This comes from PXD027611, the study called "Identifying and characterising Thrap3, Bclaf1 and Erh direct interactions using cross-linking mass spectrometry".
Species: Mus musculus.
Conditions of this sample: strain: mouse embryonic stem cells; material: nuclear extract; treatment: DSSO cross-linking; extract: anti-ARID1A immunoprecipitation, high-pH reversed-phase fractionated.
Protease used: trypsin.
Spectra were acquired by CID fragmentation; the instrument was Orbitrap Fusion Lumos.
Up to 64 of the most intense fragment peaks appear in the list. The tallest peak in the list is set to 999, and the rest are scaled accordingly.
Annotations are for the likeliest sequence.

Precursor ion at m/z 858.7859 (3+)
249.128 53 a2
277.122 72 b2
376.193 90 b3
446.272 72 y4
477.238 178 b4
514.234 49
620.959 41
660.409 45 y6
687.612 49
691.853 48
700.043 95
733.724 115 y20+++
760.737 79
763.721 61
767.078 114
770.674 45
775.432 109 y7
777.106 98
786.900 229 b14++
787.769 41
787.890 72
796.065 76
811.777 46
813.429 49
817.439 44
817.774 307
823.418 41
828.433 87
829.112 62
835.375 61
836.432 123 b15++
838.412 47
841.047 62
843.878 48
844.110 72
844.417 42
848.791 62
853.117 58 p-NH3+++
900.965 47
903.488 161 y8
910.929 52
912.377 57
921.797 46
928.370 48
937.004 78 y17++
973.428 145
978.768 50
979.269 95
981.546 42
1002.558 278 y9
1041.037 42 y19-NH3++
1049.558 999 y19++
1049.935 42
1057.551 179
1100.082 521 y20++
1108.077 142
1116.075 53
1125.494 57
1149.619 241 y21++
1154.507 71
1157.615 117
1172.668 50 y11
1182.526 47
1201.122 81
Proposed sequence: M(+31.99)IVTPQSNRPVM(+15.99)GIVQDTLTAVR
Reliability: 40%